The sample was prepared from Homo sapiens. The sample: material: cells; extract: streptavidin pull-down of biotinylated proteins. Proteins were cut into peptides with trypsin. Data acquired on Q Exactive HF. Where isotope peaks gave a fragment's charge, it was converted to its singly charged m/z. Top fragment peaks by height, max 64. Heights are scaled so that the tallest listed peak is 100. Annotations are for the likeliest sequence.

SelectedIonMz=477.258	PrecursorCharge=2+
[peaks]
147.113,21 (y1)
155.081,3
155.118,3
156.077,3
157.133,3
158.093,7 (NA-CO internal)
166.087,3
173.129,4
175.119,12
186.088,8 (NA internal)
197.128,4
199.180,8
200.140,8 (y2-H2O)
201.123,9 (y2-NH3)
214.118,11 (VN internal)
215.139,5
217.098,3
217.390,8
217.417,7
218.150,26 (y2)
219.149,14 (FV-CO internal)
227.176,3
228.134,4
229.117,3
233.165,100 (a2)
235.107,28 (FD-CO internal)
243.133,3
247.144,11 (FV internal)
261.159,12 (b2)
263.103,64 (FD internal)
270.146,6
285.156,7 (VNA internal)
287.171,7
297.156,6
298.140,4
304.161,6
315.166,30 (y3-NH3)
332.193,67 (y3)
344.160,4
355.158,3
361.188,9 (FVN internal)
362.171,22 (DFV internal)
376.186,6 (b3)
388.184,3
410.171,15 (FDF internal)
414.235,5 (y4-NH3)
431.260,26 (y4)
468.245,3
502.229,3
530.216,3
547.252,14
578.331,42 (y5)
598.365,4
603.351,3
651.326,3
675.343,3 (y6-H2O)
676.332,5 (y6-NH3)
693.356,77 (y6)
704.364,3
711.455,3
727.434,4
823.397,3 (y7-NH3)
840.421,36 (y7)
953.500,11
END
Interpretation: LFDFVNAK - 0.99
Monoisotopic mass: 952.5018 Da | Share of listed intensity explained: 80% | Observed mass: 952.501 Da